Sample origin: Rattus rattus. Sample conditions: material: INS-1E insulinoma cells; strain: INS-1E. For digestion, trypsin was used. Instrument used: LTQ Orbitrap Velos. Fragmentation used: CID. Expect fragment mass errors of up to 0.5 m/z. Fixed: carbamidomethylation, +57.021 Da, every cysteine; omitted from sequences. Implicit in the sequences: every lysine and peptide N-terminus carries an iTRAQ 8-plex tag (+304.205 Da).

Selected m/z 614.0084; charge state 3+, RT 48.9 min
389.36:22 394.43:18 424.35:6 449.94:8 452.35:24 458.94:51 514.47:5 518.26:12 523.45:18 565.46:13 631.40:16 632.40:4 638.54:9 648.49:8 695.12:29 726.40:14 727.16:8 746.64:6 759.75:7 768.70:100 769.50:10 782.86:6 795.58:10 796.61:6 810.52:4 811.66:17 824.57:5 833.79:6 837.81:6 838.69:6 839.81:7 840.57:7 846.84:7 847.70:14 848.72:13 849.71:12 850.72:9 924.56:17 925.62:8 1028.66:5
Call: FITEEERLELTR, 99%
Modified residues: only the fixed ones | Monoisotopic mass: 1839.0045 Da | Error: -0.6 ppm | Explained intensity: 57% | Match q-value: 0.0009 | Measured neutral mass: 1839.003 Da
Fragment matches: 389.36 y3; 518.26 y4; 631.40 y5; 394.43 y6++; 458.94 y7++; 523.45 y8++; 695.12 y11++; 452.35 b1; 565.46 b2; 795.58 b4; 924.56 b5; 726.40 b9++; 833.79 b11++; 449.94 y7-H2O++; 1028.66 y8-NH3; 514.47 y8-H2O++; 648.49 b3-H2O; 824.57 b11-H2O++; 424.35 a1; 638.54 y10++ or a3; 632.40 y5 isotope; 796.61 b4 isotope; 925.62 b5 isotope